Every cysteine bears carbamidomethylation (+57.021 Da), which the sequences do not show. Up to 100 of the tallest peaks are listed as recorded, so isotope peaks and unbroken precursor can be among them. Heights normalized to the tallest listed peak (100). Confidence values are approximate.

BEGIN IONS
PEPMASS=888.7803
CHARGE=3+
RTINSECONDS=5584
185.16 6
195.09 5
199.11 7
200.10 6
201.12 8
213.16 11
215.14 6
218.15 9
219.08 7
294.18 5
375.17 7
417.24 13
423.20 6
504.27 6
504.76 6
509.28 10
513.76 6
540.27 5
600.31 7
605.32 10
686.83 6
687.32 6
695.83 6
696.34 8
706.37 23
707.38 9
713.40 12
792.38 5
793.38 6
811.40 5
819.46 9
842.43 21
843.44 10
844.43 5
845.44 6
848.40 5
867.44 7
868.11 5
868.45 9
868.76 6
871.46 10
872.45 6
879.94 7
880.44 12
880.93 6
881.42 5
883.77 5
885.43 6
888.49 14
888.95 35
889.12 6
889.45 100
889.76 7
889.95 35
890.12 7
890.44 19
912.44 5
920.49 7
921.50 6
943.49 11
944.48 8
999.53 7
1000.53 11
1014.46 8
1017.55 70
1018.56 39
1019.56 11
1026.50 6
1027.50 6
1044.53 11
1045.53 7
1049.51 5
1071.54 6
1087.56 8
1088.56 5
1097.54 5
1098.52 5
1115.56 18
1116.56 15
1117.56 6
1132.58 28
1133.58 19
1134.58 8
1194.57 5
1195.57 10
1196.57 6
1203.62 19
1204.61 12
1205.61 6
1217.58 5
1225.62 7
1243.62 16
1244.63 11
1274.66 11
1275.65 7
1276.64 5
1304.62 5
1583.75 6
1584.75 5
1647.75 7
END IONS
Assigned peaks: y2 (218.15), y5 (504.27), y6 (605.32), y7 (706.37), y8 (819.46), y9 (920.49), y10 (1017.55), y10++ (509.28), y11 (1132.58), y12 (1203.62), y13 (1274.66), b6 (600.31), b7 (713.40), b8 (842.43), b9 (943.49), b10 (1044.53), b11 (1115.56), b12 (1243.62), b13++ (695.83), b16 (1647.75), y2-NH3 (201.12), y10-H2O (999.53), y10-NH3 (1000.53), b10-H2O (1026.50), b10-NH3 (1027.50), b10-H2O++ (513.76), b11-H2O (1097.54), b11-NH3 (1098.52), b12-H2O (1225.62), b13-H2O++ (686.83), b13-NH3++ (687.32), parent-CH4SO+++ (867.44), internal PT (199.11), internal AQ (200.10), internal TL (215.14), internal M(ox)A (219.08), internal TLTT (417.24), b13++ isotope (696.34), y7 isotope (707.38), b8 isotope (843.44), y9 isotope (921.50), b9 isotope (944.48), y10 isotope (1018.56), y10 2nd isotope (1019.56), b10 isotope (1045.53), b11 isotope (1116.56), b11 2nd isotope (1117.56), y11 isotope (1133.58), y11 2nd isotope (1134.58), b12 isotope (1244.63)
Best hit: GDGRTLLETTAQM(ox)AADPTLTTSAQAK
How sure: 0.99
PTMs: oxidation on M13 | Molecular formula: C109H186N32O43S | Theoretical neutral mass: 2663.3072 Da | Precursor mass error: +4.4 ppm | Bond coverage: 17 of 25 | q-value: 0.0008 | Measured neutral mass: 2663.319 Da | Residues whose order the peaks leave open: G1-L6, S22-Q24, A25-K26

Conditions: Experimental condition: organism: Homo sapiens; material: dental calculus (archaeological). Proteins were proteolysed with trypsin. Precursors were fragmented using HCD; instrument: Q Exactive Plus.